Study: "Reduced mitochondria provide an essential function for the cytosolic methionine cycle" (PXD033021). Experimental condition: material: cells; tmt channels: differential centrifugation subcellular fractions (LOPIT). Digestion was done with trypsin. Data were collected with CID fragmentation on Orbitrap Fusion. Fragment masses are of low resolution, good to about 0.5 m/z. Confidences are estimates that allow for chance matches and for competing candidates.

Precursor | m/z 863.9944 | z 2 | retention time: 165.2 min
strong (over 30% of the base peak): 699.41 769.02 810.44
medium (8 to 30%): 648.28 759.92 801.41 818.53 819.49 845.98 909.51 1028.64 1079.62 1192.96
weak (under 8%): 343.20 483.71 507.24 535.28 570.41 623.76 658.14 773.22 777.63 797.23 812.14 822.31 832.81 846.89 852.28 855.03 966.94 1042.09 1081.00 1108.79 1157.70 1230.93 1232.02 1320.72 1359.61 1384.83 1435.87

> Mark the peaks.
y5 = 535.28, y6 +L = 648.28, y8 +GL = 818.53, y10 +PL = 1028.64, y11 +E = 1157.70, y14 +GGL = 1384.83, b1 +(tmt)-I = 343.20, b4 +GGL = 570.41, b5 +E = 699.41, b7 +PL = 909.51, b9 +GL = 1079.62, b10 +L = 1192.96, b11 +Q = 1320.72, b12 +D = 1435.87, y8-NH3 = 801.41, parent-H2O²⁺ = 855.03

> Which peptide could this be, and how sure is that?
(tmt)-IGGLEPLGLLQDTTA - 99%

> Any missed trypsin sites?
Zero missed sites.

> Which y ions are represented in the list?
y5, y6, y8, y10, y11 and y14.

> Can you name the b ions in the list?
b1, b4, b5, b7, b9, b10, b11 and b12.

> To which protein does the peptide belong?
Heat shock 70 kDa protein 14 (PAPYR_6858, A0ABQ8UEE5), residues 186 to 200.